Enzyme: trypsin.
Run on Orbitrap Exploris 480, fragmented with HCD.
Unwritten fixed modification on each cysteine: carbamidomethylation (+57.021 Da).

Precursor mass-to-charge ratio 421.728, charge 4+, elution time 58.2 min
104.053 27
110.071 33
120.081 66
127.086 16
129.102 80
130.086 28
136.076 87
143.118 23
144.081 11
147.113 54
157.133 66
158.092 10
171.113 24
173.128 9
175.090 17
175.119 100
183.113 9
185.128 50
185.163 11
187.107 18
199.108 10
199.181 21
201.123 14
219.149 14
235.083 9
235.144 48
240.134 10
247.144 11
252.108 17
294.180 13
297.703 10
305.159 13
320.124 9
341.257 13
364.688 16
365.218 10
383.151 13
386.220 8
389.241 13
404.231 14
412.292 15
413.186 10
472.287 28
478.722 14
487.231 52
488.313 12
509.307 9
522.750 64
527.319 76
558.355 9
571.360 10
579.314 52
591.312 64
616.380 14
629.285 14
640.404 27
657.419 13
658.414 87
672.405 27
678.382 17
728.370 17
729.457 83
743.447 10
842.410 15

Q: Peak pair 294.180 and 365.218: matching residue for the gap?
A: It works out to 71.038, which fits alanine (A) (residue mass 71.037).

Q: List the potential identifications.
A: KVLADLAMNHPEAFK
Confidence: 99%

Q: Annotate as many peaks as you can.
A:
147.113 → y1 +K
294.180 → y2 +F
365.218 → y3 +A
183.113 → y3²⁺
591.312 → y5 +PE
728.370 → y6 +H
364.688 → y6²⁺
842.410 → y7 +N
487.231 → y8²⁺ +M
522.750 → y9²⁺ +A
341.257 → b3 +KVL
412.292 → b4 +A
527.319 → b5 +D
640.404 → b6 +L
129.102 → y1-H2O
130.086 → y1-NH3
478.722 → y8-NH3²⁺
509.307 → b5-H2O
383.151 → internal MNH
104.053 → imm M
110.071 → imm H
120.081 → imm F

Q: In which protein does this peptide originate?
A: Large ribosomal subunit protein bL20 (rplT, Q8AAN9, Bacteroides thetaiotaomicron), residues 93 to 107 (other genes whose proteins hold it: 1).

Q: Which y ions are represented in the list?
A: y1, y2, y3, y5, y6, y7, y8 and y9.